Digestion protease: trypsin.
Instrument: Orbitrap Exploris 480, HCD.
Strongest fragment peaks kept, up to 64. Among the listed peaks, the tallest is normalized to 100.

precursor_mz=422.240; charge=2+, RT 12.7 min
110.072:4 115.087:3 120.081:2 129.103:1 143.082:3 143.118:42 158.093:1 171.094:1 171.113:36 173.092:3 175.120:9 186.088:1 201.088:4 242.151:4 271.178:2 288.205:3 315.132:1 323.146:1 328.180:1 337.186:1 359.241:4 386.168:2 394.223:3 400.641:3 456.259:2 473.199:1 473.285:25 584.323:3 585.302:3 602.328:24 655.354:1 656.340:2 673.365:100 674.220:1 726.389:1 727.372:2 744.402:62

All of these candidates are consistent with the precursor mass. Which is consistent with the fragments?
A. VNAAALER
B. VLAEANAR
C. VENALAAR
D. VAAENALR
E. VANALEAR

Candidate D. Matched b and y fragment ions: 2 for A, 2 for B, 2 for C, 10 for D and 5 for E.

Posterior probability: 0.99
Fragment ions: internal AA-28 (115.09) | internal AA (143.08) | a2 (143.12) | y1-17 (158.09) | b2 (171.11) | internal AE-28 (173.09) | y1 (175.12) | internal NA (186.09) | internal AE (201.09) | b3 (242.15) | y2-17 (271.18) | y2 (288.21) | internal AEN (315.13) | y6-18(2+) (328.18) | y6(2+) (337.19) | y3 (359.24) | internal AAEN (386.17) | y4-17 (456.26) | y4 (473.29) | y5-18 (584.32) | y5-17 (585.30) | y5 (602.33) | y6-18 (655.35) | y6-17 (656.34) | y6 (673.37) | y7-18 (726.39) | y7-17 (727.37) | y7 (744.40)